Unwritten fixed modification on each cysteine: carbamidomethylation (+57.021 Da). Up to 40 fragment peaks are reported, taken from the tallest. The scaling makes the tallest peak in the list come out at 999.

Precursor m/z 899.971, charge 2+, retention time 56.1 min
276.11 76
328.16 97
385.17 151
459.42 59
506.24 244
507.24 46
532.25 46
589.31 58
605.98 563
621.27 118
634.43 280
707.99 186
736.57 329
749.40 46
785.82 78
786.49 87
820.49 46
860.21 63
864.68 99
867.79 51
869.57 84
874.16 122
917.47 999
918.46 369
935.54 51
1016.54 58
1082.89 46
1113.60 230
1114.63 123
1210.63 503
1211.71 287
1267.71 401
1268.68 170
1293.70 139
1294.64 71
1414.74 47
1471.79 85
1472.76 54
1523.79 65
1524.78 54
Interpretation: [+27.9949]-SLVGFGPPVPAKDTETR (prob. 85%)
Elemental formula: C80H127N21O26 | Share of listed intensity explained: 91% | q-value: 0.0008 | Measured neutral mass: 1797.927 Da
Peak identities:
917.47,y8
605.98,y11^2+
1210.63,y11
1267.71,y12
918.46,y8 isotope
736.57,y14^2+
1211.71,y11 isotope
634.43,y12^2+
506.24,y4
1113.60,y10
707.99,y13^2+
1268.68,y12 isotope
385.17,b4
1293.70,b13
1114.63,y10 isotope
621.27,y5
328.16,b3
1471.79,y14
785.82,y15^2+
276.11,y2
1294.64,b13 isotope
1523.79,b15
459.42,y8^2+
1016.54,y9
589.31,b6
1524.78,b15 isotope
1472.76,y14 isotope
1414.74,y13
749.40,y6
507.24,y4 isotope
820.49,y7
532.25,b5

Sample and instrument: The study covers Mus musculus and Rattus norvegicus. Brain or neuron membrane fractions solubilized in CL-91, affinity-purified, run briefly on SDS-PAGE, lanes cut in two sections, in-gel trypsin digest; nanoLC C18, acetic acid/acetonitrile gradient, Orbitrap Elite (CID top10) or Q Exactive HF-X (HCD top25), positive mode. Conditions of this sample: material: brain membrane fraction; treatment: affinity purification with anti-GBRG2; method: Orbitrap Elite, CID top10. Digestion protease: trypsin. MS2 resolution: low (0.5 m/z tolerance).